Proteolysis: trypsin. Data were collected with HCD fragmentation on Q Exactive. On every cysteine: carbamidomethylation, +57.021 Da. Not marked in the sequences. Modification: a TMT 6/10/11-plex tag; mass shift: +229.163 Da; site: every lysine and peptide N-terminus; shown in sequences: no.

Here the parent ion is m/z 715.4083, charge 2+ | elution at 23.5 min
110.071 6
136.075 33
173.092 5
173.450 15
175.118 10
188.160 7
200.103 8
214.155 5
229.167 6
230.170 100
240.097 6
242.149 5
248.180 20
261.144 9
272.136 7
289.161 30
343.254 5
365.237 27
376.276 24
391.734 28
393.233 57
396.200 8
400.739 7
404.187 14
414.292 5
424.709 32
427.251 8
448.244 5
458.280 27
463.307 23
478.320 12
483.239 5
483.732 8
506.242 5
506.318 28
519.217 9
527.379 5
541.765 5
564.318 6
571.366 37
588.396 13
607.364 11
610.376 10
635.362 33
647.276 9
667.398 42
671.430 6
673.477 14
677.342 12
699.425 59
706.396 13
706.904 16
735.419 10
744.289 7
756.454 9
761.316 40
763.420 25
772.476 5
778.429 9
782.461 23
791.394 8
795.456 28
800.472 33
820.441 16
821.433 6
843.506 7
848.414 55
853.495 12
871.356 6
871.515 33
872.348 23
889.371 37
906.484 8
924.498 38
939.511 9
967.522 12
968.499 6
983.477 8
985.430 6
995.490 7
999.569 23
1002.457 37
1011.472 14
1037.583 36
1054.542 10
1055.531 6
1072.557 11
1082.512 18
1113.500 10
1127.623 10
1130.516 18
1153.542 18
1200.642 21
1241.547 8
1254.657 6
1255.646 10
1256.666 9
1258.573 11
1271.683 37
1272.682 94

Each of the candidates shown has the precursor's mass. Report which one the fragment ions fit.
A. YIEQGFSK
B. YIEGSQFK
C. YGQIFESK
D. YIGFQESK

Best fit: A

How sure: confident, 99%
Fragment annotation: tag ion at 230.170, b(1) at 393.233, y(4) at 667.398, y(6) at 924.498, y(7) at 1037.583, imm. Y at 136.075, b(3) at 635.362, y(5) at 795.456, b(2) at 506.318, a(1) at 365.237, b(4) at 763.420, y(1) at 376.276, y(2) at 463.307, precursor-H2O^2+ 13C at 706.904, b(5) at 820.441, precursor-H2O^2+ at 706.396, a(2) at 478.320, a(3) at 607.364, b(7) at 1054.542, a(4) at 735.419, y(3) at 610.376, y(5)-NH3 at 778.429, y(6)-H2O at 906.484